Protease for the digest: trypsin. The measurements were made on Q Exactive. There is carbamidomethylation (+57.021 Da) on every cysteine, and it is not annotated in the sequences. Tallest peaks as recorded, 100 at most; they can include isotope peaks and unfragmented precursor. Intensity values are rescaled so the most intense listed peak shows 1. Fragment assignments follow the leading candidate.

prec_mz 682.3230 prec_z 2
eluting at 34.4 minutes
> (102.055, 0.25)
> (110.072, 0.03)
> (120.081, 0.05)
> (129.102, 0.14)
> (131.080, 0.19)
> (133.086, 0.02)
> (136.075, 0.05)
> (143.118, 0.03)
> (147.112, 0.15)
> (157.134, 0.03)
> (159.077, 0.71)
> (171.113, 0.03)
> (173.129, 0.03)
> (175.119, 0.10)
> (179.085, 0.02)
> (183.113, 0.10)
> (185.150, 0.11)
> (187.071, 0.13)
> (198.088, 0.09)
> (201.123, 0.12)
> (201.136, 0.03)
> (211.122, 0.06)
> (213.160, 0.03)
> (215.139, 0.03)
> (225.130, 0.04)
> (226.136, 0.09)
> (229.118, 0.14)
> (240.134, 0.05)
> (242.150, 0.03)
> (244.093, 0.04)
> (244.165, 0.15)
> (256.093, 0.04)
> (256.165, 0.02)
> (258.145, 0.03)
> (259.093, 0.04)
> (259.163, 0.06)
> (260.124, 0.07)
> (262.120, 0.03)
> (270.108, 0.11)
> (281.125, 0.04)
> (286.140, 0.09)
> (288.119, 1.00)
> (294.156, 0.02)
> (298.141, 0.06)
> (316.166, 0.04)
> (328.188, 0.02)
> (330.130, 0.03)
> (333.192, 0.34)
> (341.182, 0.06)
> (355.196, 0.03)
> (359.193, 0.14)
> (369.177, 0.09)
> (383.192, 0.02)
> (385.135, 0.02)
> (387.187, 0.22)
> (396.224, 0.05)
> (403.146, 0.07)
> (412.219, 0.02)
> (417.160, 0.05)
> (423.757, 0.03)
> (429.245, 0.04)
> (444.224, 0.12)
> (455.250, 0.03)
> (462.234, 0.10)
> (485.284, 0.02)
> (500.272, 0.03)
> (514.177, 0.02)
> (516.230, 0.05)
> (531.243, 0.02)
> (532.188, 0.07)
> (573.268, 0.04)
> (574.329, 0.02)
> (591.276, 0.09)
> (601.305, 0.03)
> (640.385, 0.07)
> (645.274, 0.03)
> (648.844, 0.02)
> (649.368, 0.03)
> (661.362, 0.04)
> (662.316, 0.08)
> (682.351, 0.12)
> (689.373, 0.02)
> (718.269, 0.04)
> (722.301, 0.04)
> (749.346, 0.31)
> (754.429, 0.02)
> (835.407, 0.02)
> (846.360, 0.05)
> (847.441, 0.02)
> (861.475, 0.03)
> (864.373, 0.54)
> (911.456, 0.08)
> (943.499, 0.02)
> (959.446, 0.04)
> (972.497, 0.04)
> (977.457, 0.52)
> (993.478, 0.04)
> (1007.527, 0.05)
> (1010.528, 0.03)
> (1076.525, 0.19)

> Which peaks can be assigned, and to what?
y1 at 147.112, y2 at 333.192, y3 at 462.234, y4 at 591.276, y5 at 662.316, y6 at 749.346, y7 at 864.373, y8 at 977.457, y9 at 1076.525, b2 at 159.077, b3 at 288.119, b4 at 387.187, b5 at 500.272, y1-H2O at 129.102, y2-NH3 at 316.166, y3-H2O at 444.224, y4-H2O at 573.268, y7-H2O at 846.360, y8-H2O at 959.446, b3-H2O at 270.108, b4-H2O at 369.177, a2 at 131.080, a3 at 260.124, a4 at 359.193, int GE at 187.071, int EV-CO at 201.123, int VI at 213.160, int EV at 229.118, int EE at 259.093, int GEV at 286.140, int VID at 328.188, int AEE at 330.130, int DSAE at 403.146, int SAEE at 417.160, E immonium at 102.055

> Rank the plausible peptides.
- TGEVIDSAEEWK (prob. 99%)